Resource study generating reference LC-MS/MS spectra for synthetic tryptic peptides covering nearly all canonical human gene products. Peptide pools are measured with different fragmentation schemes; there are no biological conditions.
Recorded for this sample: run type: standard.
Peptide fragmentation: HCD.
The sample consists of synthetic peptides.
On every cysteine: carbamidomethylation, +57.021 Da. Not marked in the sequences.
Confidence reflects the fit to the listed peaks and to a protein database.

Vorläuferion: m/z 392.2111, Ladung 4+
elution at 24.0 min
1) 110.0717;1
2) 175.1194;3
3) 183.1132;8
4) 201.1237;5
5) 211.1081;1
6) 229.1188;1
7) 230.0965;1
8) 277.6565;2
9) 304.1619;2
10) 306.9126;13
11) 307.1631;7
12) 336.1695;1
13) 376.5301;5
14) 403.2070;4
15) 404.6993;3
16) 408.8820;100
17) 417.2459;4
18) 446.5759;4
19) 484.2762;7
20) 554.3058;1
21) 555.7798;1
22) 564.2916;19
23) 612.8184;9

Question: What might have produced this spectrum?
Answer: {"EVLPCSRVAHIER": 0.99}

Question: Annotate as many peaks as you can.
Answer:
  110.0717 imm(H)
  175.1194 y(1)+
  201.1237 a(2)+
  211.1081 b(2)-H2O+
  229.1188 b(2)+
  277.6565 y(4)++
  304.1619 y(2)+
  306.9126 y(10)++++
  307.1631 y(10)++++ isotope
  376.5301 y(9)+++
  408.8820 y(10)+++
  417.2459 y(3)+
  446.5759 y(11)+++
  484.2762 y(8)++
  554.3058 y(4)+
  555.7798 y(9)-NH3++
  564.2916 y(9)++
  612.8184 y(10)++